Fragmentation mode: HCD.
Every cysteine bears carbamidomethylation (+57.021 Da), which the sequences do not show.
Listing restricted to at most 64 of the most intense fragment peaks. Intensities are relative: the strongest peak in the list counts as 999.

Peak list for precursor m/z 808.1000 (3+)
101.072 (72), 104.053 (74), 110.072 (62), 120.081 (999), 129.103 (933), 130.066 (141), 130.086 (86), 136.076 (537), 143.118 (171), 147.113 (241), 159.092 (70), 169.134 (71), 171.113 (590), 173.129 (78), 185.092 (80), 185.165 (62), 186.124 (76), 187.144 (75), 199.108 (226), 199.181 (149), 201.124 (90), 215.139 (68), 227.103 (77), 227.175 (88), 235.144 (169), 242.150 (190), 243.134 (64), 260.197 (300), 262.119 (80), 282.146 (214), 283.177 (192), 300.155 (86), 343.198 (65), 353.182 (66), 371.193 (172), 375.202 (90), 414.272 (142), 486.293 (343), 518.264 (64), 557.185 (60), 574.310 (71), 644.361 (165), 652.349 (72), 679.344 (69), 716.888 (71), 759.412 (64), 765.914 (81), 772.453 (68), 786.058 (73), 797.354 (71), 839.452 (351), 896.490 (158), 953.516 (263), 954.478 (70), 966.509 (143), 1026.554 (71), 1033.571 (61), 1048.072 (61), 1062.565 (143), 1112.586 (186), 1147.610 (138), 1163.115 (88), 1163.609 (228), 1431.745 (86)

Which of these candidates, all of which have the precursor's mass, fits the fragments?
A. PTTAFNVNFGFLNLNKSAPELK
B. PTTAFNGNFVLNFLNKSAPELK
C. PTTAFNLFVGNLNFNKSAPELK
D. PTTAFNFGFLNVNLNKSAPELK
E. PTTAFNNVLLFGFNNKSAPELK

Candidate C. Matching b and y ions: 12 for A, 12 for B, 18 for C, 12 for D and 14 for E.

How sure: confident
Identified fragments: [(147.11, "y1"), (260.20, "y2"), (486.29, "y4"), (644.36, "y6"), (772.45, "y7"), (1033.57, "y9"), (1147.61, "y10"), (574.31, "y10²⁺"), (1431.75, "y13"), (765.91, "y14²⁺"), (839.45, "y15²⁺"), (1026.55, "y18²⁺"), (1112.59, "y20²⁺"), (1163.12, "y21²⁺"), (199.11, "b2"), (300.16, "b3"), (371.19, "b4"), (518.26, "b5"), (129.10, "y1-H2O"), (130.09, "y1-NH3"), (282.15, "b3-H2O"), (353.18, "b4-H2O"), (171.11, "a2"), (343.20, "a4"), (215.14, "int. EL-CO"), (227.10, "int. PE"), (243.13, "int. EL"), (262.12, "int. FN"), (375.20, "int. FNL"), (120.08, "imm F"), (1163.61, "y21²⁺+i")]